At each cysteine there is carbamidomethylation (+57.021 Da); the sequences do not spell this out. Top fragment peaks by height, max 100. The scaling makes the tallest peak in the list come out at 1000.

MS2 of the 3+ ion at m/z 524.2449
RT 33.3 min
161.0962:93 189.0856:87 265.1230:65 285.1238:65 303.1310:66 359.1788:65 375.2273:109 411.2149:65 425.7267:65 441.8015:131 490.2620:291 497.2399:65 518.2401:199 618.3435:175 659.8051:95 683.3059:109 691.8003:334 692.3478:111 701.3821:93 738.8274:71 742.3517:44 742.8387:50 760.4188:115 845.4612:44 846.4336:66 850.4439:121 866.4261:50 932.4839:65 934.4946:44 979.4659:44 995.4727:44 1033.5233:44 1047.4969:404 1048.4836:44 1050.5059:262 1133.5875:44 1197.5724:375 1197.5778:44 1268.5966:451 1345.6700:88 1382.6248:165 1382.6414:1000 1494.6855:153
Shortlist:
1. STNAM[Oxidation]AETMKDVTR 0.90
2. STNAMAETM[Oxidation]KDVTR 0.10
Positional isomers that this scan does not fully resolve.
Mods: oxidation on M5; Formula: C61H107N19O25S2; Precursor mass error: +0.1 ppm; Matched intensity: 47%; Protein: Charged multivesicular body protein 2a (D915_004510, A0A4E0RB70); Protein positions: 95-108; Protein's organism: Fasciola hepatica; Measured neutral mass: 1569.713 Da; Order not shown by the fragments: M5-E7, T8-K10, D11-R14
Fragment ions, taking the likeliest candidate:
189.0856 b2
285.1238 b3-H2O
303.1310 b3
425.7267 y7++
490.2620 y4
518.2401 p-H2O+++
683.3059 y12-NH3++
742.3517 y13++
850.4439 y7
1197.5724 y10
1268.5966 y11
1382.6414 y12

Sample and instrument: The sample analysed here came from Fasciola hepatica. The digest was prepared with trypsin.